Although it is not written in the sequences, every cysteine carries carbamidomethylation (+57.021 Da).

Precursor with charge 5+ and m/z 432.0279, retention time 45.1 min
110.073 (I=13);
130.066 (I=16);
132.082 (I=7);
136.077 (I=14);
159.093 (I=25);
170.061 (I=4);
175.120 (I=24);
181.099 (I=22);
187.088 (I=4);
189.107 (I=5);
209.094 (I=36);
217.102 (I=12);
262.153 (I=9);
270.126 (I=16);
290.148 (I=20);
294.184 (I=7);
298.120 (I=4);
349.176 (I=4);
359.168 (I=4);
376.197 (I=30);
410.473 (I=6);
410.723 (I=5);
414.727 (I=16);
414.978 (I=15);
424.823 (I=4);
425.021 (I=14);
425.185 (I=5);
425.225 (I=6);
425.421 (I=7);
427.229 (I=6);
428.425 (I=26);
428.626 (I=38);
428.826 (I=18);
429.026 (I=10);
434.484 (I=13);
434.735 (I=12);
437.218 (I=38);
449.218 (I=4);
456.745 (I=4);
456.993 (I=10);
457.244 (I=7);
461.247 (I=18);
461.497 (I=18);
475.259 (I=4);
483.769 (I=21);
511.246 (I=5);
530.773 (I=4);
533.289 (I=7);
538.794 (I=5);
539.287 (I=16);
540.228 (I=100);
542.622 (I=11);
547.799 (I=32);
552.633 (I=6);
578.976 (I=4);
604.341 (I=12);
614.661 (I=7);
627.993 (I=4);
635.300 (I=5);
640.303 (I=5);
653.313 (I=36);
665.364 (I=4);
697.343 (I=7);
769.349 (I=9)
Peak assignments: imm H = 110.073; imm Y = 136.077; imm W = 159.093; y1 = 175.120; y2 = 262.153; b2-NH3 = 298.120; y6++ = 349.176; y3-NH3 = 359.168; y3 = 376.197; y7++ = 427.229; precursor-H2O^5 = 428.425; precursor-NH3^5 = 428.626; precursor-NH3^5 isotope = 428.826; precursor-NH3^5 2nd isotope = 429.026; internal REY = 449.218; y8-NH3++ = 475.259; y8++ = 483.769; y9-H2O++ = 538.794; y9-NH3++ = 539.287; y9++ = 547.799; y13+++ = 552.633; y10++ = 604.341; y14+++ = 614.661; internal WREY = 635.300; b4-NH3 = 640.303; y6 = 697.343; b5-NH3 = 769.349
Top candidate: QWWREYLQIRPSHNSR, probability 99%
Formula: C97H142N32O25
Error: +9.6 ppm
Source protein: Centrosomal protein of 76 kDa (CEP76, Q8TAP6)
Location: 289-304
Order taken from the database: Q1-W2, R4-Y6, P11-H13

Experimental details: The specimen is from Homo sapiens. Digestion was done with trypsin. Fragmentation method: HCD.